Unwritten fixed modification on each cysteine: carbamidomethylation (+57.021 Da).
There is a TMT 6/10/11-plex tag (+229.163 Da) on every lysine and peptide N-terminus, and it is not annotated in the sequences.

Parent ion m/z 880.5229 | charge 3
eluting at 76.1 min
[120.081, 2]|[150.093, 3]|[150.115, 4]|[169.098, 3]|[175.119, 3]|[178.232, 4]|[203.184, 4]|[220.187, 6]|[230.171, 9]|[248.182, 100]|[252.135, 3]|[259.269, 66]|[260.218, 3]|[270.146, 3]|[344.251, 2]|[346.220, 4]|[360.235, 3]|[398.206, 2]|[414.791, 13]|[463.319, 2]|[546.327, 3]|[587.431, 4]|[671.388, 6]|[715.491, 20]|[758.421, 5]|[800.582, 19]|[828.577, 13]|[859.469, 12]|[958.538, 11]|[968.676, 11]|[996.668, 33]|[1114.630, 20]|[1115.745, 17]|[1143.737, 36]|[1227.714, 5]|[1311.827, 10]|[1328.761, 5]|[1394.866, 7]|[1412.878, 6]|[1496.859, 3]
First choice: KQIPAFPATIGVVTSPTGAAVR - 0.99
Chemical formula: C115[13C]8H205N29[15N]2O32
Monoisotopic mass: 2638.5576 Da
Mass error: -4.1 ppm
Bonds covered: 14 of 21
Protein's organism: Bacillus subtilis
Measured neutral mass: 2638.547 Da
Residues the ladder does not order: P7-A8, G11-V12, P16-V21
Ion assignments: 1143.737: b6, 996.668: b5, 1114.630: y12, 715.491: b2, 800.582: a3, 1115.745: a6, 414.791: b3 2+, 828.577: b3, 859.469: y9, 968.676: a5, 958.538: y10, 1311.827: b8, 230.171: cleaved tag, 1394.866: b9-H2O, 671.388: y7, 1412.878: b9, 1227.714: y13, 758.421: y8, 1328.761: y14, 587.431: b1, 1496.859: y16, 252.135: internal PAT-H2O, 175.119: y1, 169.098: internal PA, 270.146: internal PAT, 398.206: internal PTGAA, 120.081: immonium F, 463.319: b4 2+

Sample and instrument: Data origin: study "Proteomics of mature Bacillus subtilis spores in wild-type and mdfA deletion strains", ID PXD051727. Organism of origin: Bacillus subtilis PY79. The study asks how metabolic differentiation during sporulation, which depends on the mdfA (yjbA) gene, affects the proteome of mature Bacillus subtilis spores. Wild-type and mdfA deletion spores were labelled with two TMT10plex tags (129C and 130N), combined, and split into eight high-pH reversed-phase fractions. Experimental condition: strain: PY79; material: mature spores; extract: high pH reversed-phase peptide fraction; fraction: 8. Enzymatic digestion was performed using trypsin. Data acquired on Orbitrap Fusion.